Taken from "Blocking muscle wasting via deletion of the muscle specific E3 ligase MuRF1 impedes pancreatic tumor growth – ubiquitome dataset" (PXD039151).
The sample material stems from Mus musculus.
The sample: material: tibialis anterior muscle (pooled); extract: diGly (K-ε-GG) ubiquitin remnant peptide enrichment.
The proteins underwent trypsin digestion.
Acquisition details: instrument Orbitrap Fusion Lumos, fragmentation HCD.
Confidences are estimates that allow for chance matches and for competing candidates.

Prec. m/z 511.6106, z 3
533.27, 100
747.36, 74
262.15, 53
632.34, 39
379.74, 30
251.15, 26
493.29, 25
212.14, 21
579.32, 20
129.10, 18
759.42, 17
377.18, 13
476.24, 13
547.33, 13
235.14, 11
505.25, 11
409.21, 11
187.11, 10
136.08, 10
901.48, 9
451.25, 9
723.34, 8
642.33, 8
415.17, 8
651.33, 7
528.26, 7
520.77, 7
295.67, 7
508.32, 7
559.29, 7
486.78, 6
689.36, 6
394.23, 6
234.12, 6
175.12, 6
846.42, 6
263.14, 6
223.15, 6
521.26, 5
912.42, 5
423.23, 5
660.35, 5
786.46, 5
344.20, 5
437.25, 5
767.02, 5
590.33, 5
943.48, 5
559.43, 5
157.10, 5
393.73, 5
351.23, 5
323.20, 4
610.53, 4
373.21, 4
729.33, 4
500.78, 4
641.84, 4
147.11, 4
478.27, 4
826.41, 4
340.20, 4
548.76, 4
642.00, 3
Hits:
- LHK[GG]PPVDVGVDSR	99%
Chemical formula: C66H109N21O21
Calculated mass: 1531.8107 Da
Mass error: -0.5 ppm
Intensity explained: 61%
Bond coverage: 11 of 12
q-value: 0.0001
Protein: Monocarboxylate transporter 4 (Slc16a3, P57787)
Residues: 434-446
Measured neutral mass: 1531.810 Da
Peaks accounted for:
533.27, 100 y5
747.36, 74 y7
262.15, 53 y2
632.34, 39 y6
379.74, 30 unknown
251.15, 26 b2
493.29, 25 b3
212.14, 21 unknown
579.32, 20 unknown
129.10, 18 VG-CO internal
759.42, 17 unknown
377.18, 13 y3
476.24, 13 y4
547.33, 13 unknown
235.14, 11 unknown
505.25, 11 unknown
409.21, 11 PPVD internal
187.11, 10 unknown
136.08, 10 unknown
901.48, 9 b7
451.25, 9 b7++
723.34, 8 unknown
642.33, 8 unknown
415.17, 8 unknown
651.33, 7 unknown
528.26, 7 unknown
520.77, 7 y10++
295.67, 7 b4++
508.32, 7 unknown
559.29, 7 unknown
486.78, 6 unknown
689.36, 6 unknown
394.23, 6 unknown
234.12, 6 unknown
175.12, 6 y1
846.42, 6 y8
263.14, 6 unknown
223.15, 6 a2
521.26, 5 unknown
912.42, 5 unknown
423.23, 5 unknown
660.35, 5 unknown
786.46, 5 b6
344.20, 5 b5++
437.25, 5 K[GG]PP internal
767.02, 5 unknown
590.33, 5 b4
943.48, 5 y9
559.43, 5 unknown
157.10, 5 VG internal
393.73, 5 b6++
351.23, 5 unknown
323.20, 4 unknown
610.53, 4 unknown
373.21, 4 unknown
729.33, 4 unknown
500.78, 4 b8++
641.84, 4 y11++
147.11, 4 unknown
478.27, 4 unknown
826.41, 4 unknown
340.20, 4 K[GG]P internal
548.76, 4 unknown
642.00, 3 unknown